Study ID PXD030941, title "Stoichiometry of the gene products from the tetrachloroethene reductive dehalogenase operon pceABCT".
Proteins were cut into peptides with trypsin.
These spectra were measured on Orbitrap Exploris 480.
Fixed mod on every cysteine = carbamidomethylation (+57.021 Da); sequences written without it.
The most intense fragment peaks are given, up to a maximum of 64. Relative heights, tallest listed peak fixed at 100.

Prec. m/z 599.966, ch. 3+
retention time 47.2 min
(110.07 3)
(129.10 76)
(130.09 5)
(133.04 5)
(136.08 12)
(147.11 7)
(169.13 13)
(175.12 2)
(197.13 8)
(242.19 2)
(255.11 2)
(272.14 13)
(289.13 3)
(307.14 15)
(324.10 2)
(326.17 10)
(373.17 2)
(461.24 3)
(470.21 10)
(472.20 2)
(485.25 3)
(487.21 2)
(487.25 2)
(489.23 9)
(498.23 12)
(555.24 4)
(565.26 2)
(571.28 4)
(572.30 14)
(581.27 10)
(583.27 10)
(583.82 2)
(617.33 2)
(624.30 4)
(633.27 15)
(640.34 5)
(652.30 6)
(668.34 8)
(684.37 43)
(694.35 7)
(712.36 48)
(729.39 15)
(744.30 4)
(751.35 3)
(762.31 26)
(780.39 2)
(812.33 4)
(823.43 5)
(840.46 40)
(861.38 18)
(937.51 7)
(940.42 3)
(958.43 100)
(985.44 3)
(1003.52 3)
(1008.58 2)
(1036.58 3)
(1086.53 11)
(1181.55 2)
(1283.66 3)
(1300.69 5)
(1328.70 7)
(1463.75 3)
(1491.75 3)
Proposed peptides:
- RDPETLKPVEYYCK (almost certain, 99%)
Modifications: only the fixed ones | Calculated monoisotopic mass: 1796.8767 Da | Share of listed intensity explained: 83% | Cleavages seen: 10 of 13 | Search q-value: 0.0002 | Observed mass: 1796.876 Da
Annotation: 147.11 y1; 307.14 y2; 470.21 y3; 633.27 y4; 762.31 y5; 861.38 y6; 958.43 y7; 1086.53 y8; 272.14 b2; 498.23 b4; 712.36 b6; 840.46 b7; 937.51 b8; 1036.58 b9; 1491.75 b12; 129.10 y1-18; 130.09 y1-17; 289.13 y2-18; 744.30 y5-18; 940.42 y7-18; 255.11 b2-17; 581.27 b5-18; 694.35 b6-18; 823.43 b7-17; 684.37 a6; 1008.58 a9; 1463.75 a12; 169.13 internal PV-28; 197.13 internal PV; 242.19 internal LK; 324.10 internal YC; 326.17 internal PVE; 489.23 internal PVEY; 555.24 internal VEYY; 652.30 internal PVEYY; 812.33 internal PVEYYC; 133.04 imm C(cam); 136.08 imm Y